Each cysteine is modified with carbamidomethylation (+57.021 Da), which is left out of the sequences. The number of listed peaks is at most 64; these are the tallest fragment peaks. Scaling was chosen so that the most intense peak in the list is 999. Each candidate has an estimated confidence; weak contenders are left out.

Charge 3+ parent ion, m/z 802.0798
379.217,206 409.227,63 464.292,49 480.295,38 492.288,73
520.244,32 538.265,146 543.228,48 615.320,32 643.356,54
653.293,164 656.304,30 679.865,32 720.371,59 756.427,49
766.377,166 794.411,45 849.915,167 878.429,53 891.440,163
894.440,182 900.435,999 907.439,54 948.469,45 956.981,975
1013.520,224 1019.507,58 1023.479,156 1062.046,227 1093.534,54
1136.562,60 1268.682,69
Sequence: (pyro)-QGIPLITGRFDSLEQLDEFSR
Conf.: confident, 99%
Other candidates: nothing close
Mods: cyclisation to pyroglutamate on the N-terminus | Formula: C107H166N28O35 | Theoretical neutral mass: 2403.2070 Da | Share of listed intensity explained: 82% | Backbone bonds with an ion: 12 of 20 | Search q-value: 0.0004 | From protein: Cytochrome b559 subunit alpha (psbE, P56779) | Protein positions: 61-81 | Taxon: Arabidopsis thaliana | Observed mass: 2403.218 Da | Order taken from the database: Q1-I3, G8-S12, F19-R21
Ion assignments:
379.217,206(?) 409.227,63(y3) 464.292,49(a5) 480.295,38(?) 492.288,73(b5)
520.244,32(?) 538.265,146(y4) 543.228,48(?) 615.320,32(?) 643.356,54(?)
653.293,164(y5) 656.304,30(?) 679.865,32(?) 720.371,59(?) 756.427,49(?)
766.377,166(y6) 794.411,45(?) 849.915,167(y14(2+)) 878.429,53(?) 891.440,163(y15-18(2+))
894.440,182(y7) 900.435,999(y15(2+)) 907.439,54(?) 948.469,45(y16-17(2+)) 956.981,975(y16(2+))
1013.520,224(y17(2+)) 1019.507,58(?) 1023.479,156(y8) 1062.046,227(y18(2+)) 1093.534,54(?)
1136.562,60(y9) 1268.682,69(b12)

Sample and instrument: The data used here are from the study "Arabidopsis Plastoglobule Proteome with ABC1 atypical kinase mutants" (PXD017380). The sample originates from Arabidopsis thaliana. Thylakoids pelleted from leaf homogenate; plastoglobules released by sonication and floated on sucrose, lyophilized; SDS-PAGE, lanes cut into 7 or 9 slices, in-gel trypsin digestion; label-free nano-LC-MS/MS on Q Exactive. Experimental condition: strain: Col-0; time: 2.5 weeks growth; medium: soil, 16 hour photoperiod. Digested with trypsin. What were the spectra measured on? Q Exactive.